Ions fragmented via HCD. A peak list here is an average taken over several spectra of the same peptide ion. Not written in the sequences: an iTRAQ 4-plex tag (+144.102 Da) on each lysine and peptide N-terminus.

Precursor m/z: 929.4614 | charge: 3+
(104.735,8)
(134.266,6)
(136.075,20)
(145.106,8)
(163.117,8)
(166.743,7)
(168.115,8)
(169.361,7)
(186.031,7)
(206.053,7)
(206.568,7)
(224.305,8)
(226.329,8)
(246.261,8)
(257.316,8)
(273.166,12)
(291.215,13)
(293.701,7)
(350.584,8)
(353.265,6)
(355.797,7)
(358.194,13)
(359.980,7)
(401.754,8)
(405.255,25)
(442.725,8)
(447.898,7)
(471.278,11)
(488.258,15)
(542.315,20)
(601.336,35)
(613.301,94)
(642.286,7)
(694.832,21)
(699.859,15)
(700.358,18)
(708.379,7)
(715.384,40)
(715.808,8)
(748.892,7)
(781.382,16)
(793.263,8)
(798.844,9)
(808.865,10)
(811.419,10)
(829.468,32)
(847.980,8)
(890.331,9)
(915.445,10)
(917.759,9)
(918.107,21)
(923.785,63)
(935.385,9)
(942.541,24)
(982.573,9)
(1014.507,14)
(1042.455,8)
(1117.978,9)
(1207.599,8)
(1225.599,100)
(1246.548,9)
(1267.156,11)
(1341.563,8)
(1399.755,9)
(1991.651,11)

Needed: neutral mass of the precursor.
2785.362 Da, calculated as (m/z − 1.00728) × 3.

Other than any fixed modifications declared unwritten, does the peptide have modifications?
Nope.

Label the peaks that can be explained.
[(1225.599, "y(9)"), (613.301, "y(9)^2+"), (923.785, "parent-17^3+"), (715.384, "b(5)"), (601.336, "b(4)"), (405.255, "y(2)"), (694.832, "y(10)^2+"), (542.315, "y(3)"), (136.075, "immonium Y"), (488.258, "b(3)"), (1014.507, "y(7)"), (291.215, "y(1)"), (273.166, "b(1)"), (808.865, "y(12)^2+"), (145.106, "tag ion"), (1207.599, "y(9)-18")]

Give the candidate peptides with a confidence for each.
QTNINIINDNNYPNSEQQHNK (near certain, 99%)

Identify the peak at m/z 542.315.
The ion observed at m/z 542.315 is y(3). It represents the last 3 residues (HNK), charge 1+.